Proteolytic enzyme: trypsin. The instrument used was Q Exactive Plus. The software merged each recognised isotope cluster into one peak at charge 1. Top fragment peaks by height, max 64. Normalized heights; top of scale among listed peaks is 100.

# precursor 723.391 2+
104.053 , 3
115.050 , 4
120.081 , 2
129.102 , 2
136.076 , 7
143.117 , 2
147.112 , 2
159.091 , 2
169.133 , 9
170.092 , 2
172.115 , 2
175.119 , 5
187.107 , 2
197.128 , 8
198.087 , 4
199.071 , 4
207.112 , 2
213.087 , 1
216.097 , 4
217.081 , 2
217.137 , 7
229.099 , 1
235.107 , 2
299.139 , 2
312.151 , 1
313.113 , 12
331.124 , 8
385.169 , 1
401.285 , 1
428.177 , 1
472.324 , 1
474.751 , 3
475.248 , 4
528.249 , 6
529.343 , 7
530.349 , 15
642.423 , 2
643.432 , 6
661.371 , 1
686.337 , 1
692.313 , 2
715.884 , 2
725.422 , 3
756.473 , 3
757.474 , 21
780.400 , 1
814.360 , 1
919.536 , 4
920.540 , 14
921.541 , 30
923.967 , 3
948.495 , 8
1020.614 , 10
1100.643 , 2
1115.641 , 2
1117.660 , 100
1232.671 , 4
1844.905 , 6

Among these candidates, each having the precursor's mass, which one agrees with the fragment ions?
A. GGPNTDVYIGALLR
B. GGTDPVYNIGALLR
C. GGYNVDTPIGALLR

B - GGTDPVYNIGALLR. Series b and y, matched ions: 6 for A, 12 for B and 6 for C.

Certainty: secure
Interpreted peaks:
- 115.050: b2
- 136.076: immonium Y
- 175.119: y1
- 198.087: b3-H2O
- 216.097: b3
- 313.113: b4-H2O
- 331.124: b4
- 401.285: y3
- 428.177: b5
- 472.324: y4
- 529.343: y5
- 642.423: y6
- 756.473: y7
- 919.536: y8
- 1115.641: y10